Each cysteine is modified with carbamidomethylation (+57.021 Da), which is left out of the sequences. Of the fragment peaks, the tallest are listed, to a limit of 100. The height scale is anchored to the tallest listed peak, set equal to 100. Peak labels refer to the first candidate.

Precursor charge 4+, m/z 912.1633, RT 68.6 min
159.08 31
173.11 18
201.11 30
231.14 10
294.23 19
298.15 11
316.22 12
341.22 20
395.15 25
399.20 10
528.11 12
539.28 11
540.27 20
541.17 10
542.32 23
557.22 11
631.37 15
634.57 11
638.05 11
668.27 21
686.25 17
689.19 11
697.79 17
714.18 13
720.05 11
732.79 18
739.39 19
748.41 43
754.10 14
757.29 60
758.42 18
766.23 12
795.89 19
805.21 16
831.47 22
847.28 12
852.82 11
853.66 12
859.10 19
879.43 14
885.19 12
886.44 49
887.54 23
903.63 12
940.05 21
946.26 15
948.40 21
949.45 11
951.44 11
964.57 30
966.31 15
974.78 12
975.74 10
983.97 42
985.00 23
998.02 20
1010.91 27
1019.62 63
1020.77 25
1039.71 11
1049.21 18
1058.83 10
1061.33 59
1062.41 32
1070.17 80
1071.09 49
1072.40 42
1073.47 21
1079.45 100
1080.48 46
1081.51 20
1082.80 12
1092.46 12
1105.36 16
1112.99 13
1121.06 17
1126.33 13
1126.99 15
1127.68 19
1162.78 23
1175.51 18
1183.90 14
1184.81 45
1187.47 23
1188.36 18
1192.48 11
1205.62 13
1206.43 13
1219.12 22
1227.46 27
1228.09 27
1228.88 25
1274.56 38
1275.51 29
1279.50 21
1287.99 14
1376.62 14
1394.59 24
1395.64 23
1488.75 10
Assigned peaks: y2 +FK 294.23 | y3 +T 395.15 | y4 +F 542.32 | y6 +SQ 757.29 | y7 +E 886.44 | y8 +W 1072.40 | y9 +D 1187.47 | y10 +S 1274.56 | y15++ 948.40 | y16++ +A 983.97 | y17++ +A 1019.62 | y18++ +T 1070.17 | y19++ +L 1126.99 | y21++ +SD 1227.46 | b2 +EA 201.11 | b5 +LKD 557.22 | b6 +E 686.25 | b8 +YD 964.57 | b10 +DL 1192.48 | b11 +S 1279.50 | b12 +D 1394.59 | b12++ 697.79 | y6-H2O 739.39 | b5-H2O 539.28 | b12-H2O 1376.62 | a2 173.11 | b5-NH3 or b9++ 540.27 | b15-H2O++ or b7-H2O 831.47 | b9 or b19++ 1079.45 | y12 or b26++ 1488.75 | W immonium 159.08 | y6 13C 758.42 | y7 13C 887.54 | y8 13C 1073.47 | y9 13C 1188.36 | y10 13C 1275.51 | b12 13C 1395.64
Possible peptides:
- EALKDEYDDLSDLTAAQQETLSDWESQFTFK, carrying a sodium ion in place of a proton (+21.982 Da) at an undetermined site (confidence 90%)
Species: Homo sapiens

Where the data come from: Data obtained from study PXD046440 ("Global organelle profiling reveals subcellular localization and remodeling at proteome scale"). Species in the dataset: Homo sapiens and Human coronavirus OC43. The study maps the subcellular location of human proteins by immuno-capture of organelles and subcellular structures from HEK293 cells carrying CRISPR-introduced endogenous tags, followed by mass spectrometry. It also profiles how protein localization changes after infection with coronavirus OC43. A centrifugation-based nuclear/organelle/cytosol fractionation complements the immunoprecipitations. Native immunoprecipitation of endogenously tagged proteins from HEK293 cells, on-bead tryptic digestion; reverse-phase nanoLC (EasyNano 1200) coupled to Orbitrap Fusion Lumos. Experimental condition: strain: HEK293; material: cells. The proteins had been digested by trypsin. Fragmentation was carried out by HCD, with Orbitrap Fusion Lumos as the instrument. Low-resolution MS/MS; allow 0.5 m/z on fragment masses.